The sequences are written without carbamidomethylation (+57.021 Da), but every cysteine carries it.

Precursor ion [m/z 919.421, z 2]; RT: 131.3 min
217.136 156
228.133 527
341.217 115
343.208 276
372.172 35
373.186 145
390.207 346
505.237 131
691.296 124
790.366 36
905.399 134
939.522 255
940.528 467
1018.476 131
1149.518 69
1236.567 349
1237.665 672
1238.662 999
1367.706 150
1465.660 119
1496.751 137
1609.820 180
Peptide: MIQTQSMLDVADN(deam)SGAR
Reliability: 99%
Calculated mass: 1836.8346 Da | Explained intensity: 31% | Cleavages seen: 9 of 16 | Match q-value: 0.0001 | Protein: Large ribosomal subunit protein uL14 (rplN, Q88QM5) | Protein positions: 1-17 | Species: Pseudomonas putida | Neutral mass: 1836.827 Da | Order not fixed by the main ion series: M1-Q3, T4-Q5, A11-D12, S14-R17
Peaks accounted for:
mz,ion
390.21,y4
505.24,y5
691.30,y7
790.37,y8
905.40,y9
1018.48,y10
1149.52,y11
1236.57,y12
1465.66,y14
373.19,b3
217.14,a2

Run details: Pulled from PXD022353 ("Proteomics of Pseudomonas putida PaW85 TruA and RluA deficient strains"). Biological source: Pseudomonas putida KT2440. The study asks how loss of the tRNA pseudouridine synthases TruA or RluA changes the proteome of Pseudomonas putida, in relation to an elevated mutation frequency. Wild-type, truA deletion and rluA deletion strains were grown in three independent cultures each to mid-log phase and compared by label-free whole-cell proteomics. Conditions of this sample: strain: PaW85 (KT2440 isogenic); material: whole cells; genotype: truA deletion; medium: M9 glucose + casamino acids; time: mid-log phase. Proteolysis was carried out with trypsin. MS/MS acquired on LTQ Orbitrap XL.